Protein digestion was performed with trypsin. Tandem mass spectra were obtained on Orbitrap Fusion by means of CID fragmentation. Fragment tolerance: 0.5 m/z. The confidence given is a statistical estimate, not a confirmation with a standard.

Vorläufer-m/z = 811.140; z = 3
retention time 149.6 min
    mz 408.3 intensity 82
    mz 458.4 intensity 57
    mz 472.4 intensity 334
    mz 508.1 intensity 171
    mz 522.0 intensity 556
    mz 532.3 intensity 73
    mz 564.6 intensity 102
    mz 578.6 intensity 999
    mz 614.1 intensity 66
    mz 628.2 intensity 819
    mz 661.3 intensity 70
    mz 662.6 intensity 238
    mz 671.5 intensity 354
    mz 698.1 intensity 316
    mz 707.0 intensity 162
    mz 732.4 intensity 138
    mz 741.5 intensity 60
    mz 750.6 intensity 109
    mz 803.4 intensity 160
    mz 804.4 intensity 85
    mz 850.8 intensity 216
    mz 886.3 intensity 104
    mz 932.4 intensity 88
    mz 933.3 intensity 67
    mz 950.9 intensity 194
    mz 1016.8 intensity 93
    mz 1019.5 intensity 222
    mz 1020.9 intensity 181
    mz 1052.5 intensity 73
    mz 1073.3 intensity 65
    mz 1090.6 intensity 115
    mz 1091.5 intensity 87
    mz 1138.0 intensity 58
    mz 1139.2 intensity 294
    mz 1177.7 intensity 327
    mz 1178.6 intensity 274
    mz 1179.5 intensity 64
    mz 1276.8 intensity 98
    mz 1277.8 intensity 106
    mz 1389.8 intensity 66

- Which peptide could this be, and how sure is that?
  (tmt)-VK(tmt)EQVLVSASEAAEMILR
Confidence in the match: 0.99
Other contenders: none close

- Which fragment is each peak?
  m/z 408.3: b3++
m/z 472.4: b4++
m/z 522.0: b5++
m/z 532.3: y4
m/z 578.6: b6++
m/z 628.2: b7++
m/z 661.3: y5
m/z 662.6: b8-H2O++
m/z 671.5: b8++
m/z 698.1: b9-H2O++
m/z 707.0: b9++
m/z 732.4: y6
m/z 741.5: b10-H2O++
m/z 750.6: b10++
m/z 803.4: y7
m/z 804.4: y7 isotope
m/z 850.8: b12++
m/z 886.3: b13++
m/z 932.4: y8
m/z 933.3: y8 isotope
m/z 950.9: b14++
m/z 1019.5: y9
m/z 1052.5: y17++
m/z 1090.6: y10
m/z 1091.5: y10 isotope
m/z 1177.7: y11
m/z 1178.6: y11 isotope
m/z 1276.8: y12
m/z 1389.8: y13

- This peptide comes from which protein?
  CCT-beta (PAPYR_4665, A0ABQ8UPV6), residues 493 to 510.

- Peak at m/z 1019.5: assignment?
  m/z: 1019.5 | Ion: y9 | Description: the last 9 residues (SEAAEMILR), charge 1+

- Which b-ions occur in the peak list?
  b3, b4, b5, b6, b7, b8, b9, b10, b12, b13 and b14.